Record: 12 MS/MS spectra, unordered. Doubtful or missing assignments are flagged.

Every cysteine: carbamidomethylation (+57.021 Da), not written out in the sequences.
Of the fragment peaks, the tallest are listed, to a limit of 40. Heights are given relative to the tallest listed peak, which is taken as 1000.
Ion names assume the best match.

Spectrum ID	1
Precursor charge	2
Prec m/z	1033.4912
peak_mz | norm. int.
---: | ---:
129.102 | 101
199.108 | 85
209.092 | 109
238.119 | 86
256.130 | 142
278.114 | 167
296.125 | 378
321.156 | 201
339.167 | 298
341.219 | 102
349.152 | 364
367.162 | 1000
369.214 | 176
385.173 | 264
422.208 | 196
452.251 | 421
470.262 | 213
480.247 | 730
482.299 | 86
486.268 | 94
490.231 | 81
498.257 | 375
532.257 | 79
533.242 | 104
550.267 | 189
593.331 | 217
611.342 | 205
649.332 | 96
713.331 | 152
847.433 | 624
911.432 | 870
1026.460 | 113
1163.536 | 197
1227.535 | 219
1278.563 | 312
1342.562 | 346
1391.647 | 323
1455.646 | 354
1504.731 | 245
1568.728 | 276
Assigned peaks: 129.10 y1-H2O+ | 199.11 a2+ | 209.09 b2-H2O+ | 238.12 int(PSA-H2O) | 256.13 int(PSA) | 296.13 b3-H2O+ | 367.16 b4-H2O+ | 369.21 int(PSAI) | 385.17 b4+ | 422.21 y3+ | 470.26 a5+ | 480.25 b5-H2O+ | 482.30 int(PSAII) | 486.27 y4-CH4SO+ | 490.23 int(PTYQ) | 498.26 b5+ | 532.26 y4-H2O+ | 533.24 y4-NH3+ | 550.27 y4+ | 593.33 b6-H2O+ | 611.34 b6+ | 649.33 y5-CH4SO+ | 713.33 y5+ | 847.43 y7-CH4SO+ | 911.43 y7+ | 1026.46 y8+ | 1163.54 y10-CH4SO+ | 1227.54 y10+ | 1278.56 y11-CH4SO+ | 1342.56 y11+ | 1391.65 y12-CH4SO+ | 1455.65 y12+ | 1504.73 y13-CH4SO+ | 1568.73 y13+
Rank 1: EPSAIIIDSNDPTYQM[+15.9949]QK (secure, 99%)
Chemical formula: C88H140N22O33S; Cleavages seen: 10 of 17; Precursor neutral mass: 2064.968 Da

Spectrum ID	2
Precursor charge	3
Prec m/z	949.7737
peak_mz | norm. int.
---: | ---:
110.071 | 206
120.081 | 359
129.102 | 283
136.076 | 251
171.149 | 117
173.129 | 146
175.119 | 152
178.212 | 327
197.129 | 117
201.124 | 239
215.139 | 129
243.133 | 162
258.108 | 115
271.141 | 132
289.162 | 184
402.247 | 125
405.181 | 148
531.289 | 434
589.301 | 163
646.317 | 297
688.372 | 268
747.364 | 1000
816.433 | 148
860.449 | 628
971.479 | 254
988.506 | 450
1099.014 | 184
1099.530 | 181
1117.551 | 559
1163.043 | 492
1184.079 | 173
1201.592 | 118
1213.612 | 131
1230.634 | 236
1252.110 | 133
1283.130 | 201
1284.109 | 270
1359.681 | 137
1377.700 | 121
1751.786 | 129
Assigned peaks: 136.08 imm Y | 173.13 int(SI-CO) | 175.12 y1+ | 197.13 int(LT-H2O) | 201.12 int(SI) | 215.14 int(LT) | 243.13 int(IE) | 258.11 int(EQ) | 289.16 y2+ | 402.25 y3+ | 531.29 y4+ | 646.32 y5+ | 747.36 y6+ | 860.45 y7+ | 971.48 y8-NH3+ | 988.51 y8+ | 1099.53 y9-H2O+ | 1117.55 y9+ | 1201.59 y21++ | 1213.61 y10-NH3+ | 1230.63 y10+ | 1283.13 y22++ | 1359.68 y11+
Rank 1: [+42.0106]-GT[+79.9663]YSDADRGSIQIEIEQLTDEINR picked at isotope +2 (favoured, 80%); [+42.0106]-GTY[+79.9663]SDADRGSIQIEIEQLTDEINR picked at isotope +2 (outside chance, 10%)
Precursor neutral mass: 2846.299 Da (M+2 peak)

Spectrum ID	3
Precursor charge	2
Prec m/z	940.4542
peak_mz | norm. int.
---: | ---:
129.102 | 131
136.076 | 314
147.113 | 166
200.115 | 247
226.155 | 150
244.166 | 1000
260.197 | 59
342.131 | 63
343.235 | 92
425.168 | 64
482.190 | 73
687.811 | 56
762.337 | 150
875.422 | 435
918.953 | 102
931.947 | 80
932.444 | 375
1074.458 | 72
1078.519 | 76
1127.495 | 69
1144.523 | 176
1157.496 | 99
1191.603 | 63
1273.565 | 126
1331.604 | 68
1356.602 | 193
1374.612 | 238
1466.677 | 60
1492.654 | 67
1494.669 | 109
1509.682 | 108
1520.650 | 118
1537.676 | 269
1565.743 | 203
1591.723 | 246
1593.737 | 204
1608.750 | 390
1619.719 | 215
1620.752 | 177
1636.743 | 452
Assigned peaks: nothing assigned
Rank 1: not identified
Precursor neutral mass: 1878.894 Da

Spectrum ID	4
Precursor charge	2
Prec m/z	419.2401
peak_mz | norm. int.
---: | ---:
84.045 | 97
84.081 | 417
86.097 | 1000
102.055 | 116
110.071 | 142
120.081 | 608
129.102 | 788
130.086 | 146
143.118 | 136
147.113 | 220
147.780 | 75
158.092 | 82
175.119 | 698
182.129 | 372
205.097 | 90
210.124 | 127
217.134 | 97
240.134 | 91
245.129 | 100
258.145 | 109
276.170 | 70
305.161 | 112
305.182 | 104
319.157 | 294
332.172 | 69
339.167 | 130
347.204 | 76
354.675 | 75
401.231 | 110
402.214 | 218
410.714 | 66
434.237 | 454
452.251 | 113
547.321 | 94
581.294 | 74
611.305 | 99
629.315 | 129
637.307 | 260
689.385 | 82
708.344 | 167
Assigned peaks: 84.08 imm K-NH3 | 86.10 imm L/I | 120.08 imm F | 158.09 y1-NH3+ | 175.12 y1+ | 276.17 b2+ | 347.20 b3+ | 354.68 y6++ | 547.32 b5+ | 708.34 y6+
Rank 1: KFALSN[+0.9840]R picked at isotope +1 (probable, 90%)
Chemical formula: C37H61N11O11; Cleavages seen: 5 of 6; Precursor neutral mass: 836.466 Da (M+1 peak)

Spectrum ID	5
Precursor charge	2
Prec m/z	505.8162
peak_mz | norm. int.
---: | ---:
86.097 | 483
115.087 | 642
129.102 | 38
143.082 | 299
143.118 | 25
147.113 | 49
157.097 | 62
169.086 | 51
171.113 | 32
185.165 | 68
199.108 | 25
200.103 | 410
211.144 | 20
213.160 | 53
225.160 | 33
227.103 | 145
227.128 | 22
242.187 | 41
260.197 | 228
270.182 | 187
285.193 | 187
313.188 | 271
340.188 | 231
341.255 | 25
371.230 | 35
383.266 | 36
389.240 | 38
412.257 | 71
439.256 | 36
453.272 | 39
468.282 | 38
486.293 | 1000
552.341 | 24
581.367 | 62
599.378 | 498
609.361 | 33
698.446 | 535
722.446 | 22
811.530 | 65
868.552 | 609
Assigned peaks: 86.10 imm L/I | 129.10 y1-H2O+ | 147.11 y1+ | 171.11 a2+ | 185.17 int(LV-CO) | 199.11 b2+ | 211.14 int(LP) | 213.16 int(LV) | 227.10 int(PE) | 242.19 y2-H2O+ | 260.20 y2+ | 270.18 int(GLV) | 340.19 int(LPE) | 371.23 y3-H2O+ | 383.27 int(GLVL) | 389.24 y3+ | 439.26 int(VLPE) | 453.27 int(LPEL) | 468.28 y4-H2O+ | 486.29 y4+ | 581.37 y5-H2O+ | 599.38 y5+ | 698.45 y6+ | 811.53 y7+ | 868.55 y8+
Rank 1: [+42.0106]-VGLVLPELK picked at isotope +1 (probable, 90%)
Chemical formula: C48H84N10O13; Cleavages seen: 8 of 8; Precursor neutral mass: 1009.618 Da (M+1 peak)

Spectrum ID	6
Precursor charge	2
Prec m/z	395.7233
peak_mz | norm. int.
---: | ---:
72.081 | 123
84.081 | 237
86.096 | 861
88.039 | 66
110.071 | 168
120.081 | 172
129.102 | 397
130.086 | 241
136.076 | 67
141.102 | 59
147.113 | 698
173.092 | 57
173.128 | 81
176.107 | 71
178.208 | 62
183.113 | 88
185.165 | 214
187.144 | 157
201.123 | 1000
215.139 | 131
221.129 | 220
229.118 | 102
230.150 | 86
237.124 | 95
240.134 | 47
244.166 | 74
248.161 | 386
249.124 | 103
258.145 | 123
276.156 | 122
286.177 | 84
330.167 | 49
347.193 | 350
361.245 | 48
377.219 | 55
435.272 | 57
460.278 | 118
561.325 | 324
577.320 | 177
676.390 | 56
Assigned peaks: 84.08 imm K-NH3 | 86.10 imm L/I | 88.04 a1+ | 129.10 y1-H2O+ | 130.09 y1-NH3+ | 147.11 y1+ | 187.14 int(IT-CO) | 201.12 a2+ | 215.14 int(IT) | 229.12 b2+ | 258.15 y2-H2O+ | 276.16 y2+ | 286.18 int(TIA) | 330.17 b3+ | 347.19 y3+ | 460.28 y4+ | 561.33 y5+
Rank 1: N[+0.9840]ITIAEK picked at isotope +1 (secure, 99%)
Chemical formula: C34H60N8O13; Cleavages seen: 5 of 6; Precursor neutral mass: 789.432 Da (M+1 peak)

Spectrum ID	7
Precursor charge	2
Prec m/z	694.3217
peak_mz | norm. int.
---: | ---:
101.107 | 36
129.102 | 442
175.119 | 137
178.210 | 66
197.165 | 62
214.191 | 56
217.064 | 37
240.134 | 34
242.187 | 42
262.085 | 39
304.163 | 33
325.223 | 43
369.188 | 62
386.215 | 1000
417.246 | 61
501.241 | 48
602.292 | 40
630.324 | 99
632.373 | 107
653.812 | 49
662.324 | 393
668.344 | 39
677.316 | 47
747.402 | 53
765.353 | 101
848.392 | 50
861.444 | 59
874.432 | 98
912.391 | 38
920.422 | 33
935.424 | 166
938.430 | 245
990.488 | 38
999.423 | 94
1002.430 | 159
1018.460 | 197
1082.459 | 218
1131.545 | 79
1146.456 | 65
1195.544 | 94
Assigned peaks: 101.11 a1+ | 175.12 y1+ | 214.19 a2+ | 242.19 b2+ | 325.22 b3-CH4SO+ | 369.19 y3-NH3+ | 386.22 y3+ | 501.24 y4+ | 602.29 y5+ | 662.32 prec-CH4SO++ | 765.35 y6+ | 848.39 y7-CH4SO+ | 912.39 y7+ | 935.42 y8-CH4SO+ | 938.43 b8-CH4SO+ | 999.42 y8+ | 1002.43 b8+ | 1082.46 b9-NH3+ | 1146.46 y9+ | 1195.54 y10-CH4SO+
Rank 1: KIM[+15.9949]SM[+15.9949]YTDPNR (secure, 99%)
Chemical formula: C57H94N16O20S2; Cleavages seen: 8 of 10; Precursor neutral mass: 1386.629 Da

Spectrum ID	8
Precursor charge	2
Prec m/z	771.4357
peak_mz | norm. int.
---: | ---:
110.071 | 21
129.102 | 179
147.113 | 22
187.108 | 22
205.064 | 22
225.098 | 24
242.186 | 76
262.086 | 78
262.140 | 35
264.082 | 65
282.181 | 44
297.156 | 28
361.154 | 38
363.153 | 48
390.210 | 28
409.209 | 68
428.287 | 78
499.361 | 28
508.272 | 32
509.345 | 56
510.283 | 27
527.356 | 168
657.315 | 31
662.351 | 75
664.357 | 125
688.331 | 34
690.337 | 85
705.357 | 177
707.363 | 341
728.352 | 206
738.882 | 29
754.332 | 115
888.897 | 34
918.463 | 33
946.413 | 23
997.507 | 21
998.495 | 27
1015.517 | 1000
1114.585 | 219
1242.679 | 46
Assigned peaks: nothing assigned
Rank 1: unidentified
Precursor neutral mass: 1540.857 Da

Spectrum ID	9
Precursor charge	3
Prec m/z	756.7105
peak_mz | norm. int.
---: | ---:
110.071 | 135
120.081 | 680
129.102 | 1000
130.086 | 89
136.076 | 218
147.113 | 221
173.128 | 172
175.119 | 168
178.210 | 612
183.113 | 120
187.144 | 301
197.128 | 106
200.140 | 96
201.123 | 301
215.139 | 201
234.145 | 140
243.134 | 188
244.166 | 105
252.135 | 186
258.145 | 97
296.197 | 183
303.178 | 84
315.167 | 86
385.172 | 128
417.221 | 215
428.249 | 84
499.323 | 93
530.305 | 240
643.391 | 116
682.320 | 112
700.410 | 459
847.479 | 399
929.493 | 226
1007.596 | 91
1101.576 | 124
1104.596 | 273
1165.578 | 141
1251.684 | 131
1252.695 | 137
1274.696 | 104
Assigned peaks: nothing assigned
Rank 1: no peptide assigned
Precursor neutral mass: 2267.110 Da

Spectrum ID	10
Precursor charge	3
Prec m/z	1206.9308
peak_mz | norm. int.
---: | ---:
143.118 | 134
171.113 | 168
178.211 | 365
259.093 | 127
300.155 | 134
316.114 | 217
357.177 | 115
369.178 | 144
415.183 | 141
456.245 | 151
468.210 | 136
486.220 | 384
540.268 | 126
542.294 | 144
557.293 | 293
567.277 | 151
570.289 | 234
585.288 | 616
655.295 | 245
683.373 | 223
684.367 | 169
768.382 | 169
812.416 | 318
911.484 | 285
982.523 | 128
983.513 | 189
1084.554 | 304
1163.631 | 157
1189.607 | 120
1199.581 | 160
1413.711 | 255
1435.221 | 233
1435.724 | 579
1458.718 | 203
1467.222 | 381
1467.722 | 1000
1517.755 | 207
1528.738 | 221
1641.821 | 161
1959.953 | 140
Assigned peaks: nothing assigned
Rank 1: unknown
Precursor neutral mass: 3617.771 Da

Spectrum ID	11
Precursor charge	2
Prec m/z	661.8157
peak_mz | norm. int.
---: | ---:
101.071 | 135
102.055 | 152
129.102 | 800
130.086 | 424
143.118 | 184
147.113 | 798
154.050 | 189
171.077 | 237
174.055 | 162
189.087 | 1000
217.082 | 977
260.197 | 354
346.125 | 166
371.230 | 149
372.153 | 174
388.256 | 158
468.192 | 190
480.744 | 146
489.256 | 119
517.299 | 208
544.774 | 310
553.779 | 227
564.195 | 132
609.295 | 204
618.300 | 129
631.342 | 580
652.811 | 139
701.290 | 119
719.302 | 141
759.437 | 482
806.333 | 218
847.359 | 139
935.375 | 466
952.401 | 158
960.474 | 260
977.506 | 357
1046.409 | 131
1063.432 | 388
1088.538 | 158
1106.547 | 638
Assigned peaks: nothing assigned
Rank 1: no reliable match
Precursor neutral mass: 1321.617 Da

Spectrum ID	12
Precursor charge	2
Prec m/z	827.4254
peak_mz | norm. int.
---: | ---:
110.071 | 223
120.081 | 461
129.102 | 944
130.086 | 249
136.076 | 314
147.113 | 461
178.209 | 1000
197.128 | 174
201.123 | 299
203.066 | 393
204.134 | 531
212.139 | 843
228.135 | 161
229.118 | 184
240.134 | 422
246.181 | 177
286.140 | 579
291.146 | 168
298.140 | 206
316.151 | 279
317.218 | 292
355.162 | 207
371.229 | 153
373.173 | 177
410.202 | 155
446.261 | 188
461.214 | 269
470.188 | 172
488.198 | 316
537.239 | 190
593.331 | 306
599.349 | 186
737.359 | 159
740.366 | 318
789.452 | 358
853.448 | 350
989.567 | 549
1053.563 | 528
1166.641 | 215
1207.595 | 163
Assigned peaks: 120.08 imm F | 129.10 y1-H2O+ | 130.09 y1-NH3+ | 147.11 y1+ | 201.12 int(IS) | 203.07 b2+ | 204.13 y2+ | 229.12 int(DL) | 286.14 int(DLG) | 298.14 b3-H2O+ | 316.15 b3+ | 317.22 y3+ | 355.16 b4-H2O+ | 373.17 b4+ | 446.26 y4+ | 470.19 b5-H2O+ | 488.20 b5+ | 537.24 int(LM[+15.9949]FE) | 593.33 y5+ | 740.37 y6+ | 789.45 y7-CH4SO+ | 853.45 y7+ | 989.57 y9-CH4SO+ | 1053.56 y9+ | 1166.64 y10+
Rank 1: SDLGDISILM[+15.9949]FEIGK (secure, 99%)
Chemical formula: C73H120N16O25S; Cleavages seen: 12 of 14; Precursor neutral mass: 1652.836 Da

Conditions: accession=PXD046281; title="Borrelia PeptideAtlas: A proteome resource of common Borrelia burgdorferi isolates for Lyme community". Derived from Borreliella burgdorferi.